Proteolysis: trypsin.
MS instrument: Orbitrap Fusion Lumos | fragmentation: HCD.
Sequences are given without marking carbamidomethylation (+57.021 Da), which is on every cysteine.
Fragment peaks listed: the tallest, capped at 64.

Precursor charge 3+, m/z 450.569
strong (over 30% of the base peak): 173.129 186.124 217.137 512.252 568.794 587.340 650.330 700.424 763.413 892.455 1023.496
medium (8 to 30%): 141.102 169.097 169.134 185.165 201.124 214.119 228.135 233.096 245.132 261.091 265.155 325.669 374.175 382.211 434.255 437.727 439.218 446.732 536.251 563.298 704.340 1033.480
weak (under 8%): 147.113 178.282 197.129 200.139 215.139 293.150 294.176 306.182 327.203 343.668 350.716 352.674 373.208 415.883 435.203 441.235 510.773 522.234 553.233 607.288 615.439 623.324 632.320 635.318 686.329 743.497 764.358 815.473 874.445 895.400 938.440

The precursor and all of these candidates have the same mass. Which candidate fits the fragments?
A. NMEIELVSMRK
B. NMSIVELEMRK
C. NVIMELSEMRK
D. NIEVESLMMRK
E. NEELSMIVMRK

C - NVIMELSEMRK. b and y ions that find a matching peak: 2 for A, 3 for B, 14 for C, 3 for D and 2 for E.

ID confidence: 0.99
Ion assignments:
147.113	y1
173.129	internal-LS-CO
186.124	a2
201.124	internal-LS
214.119	b2
217.137	internal-IM-CO
233.096	internal-ME-CO
245.132	internal-IM
261.091	internal-ME
325.669	y5++
327.203	b3
373.208	y6-H2O++
374.175	internal-IME
382.211	y6++
434.255	y3
437.727	y7-H2O++
446.732	y7++
512.252	y8++
563.298	y4
568.794	y9++
632.320	y5-H2O
650.330	y5
763.413	y6
874.445	y7-H2O
892.455	y7
1023.496	y8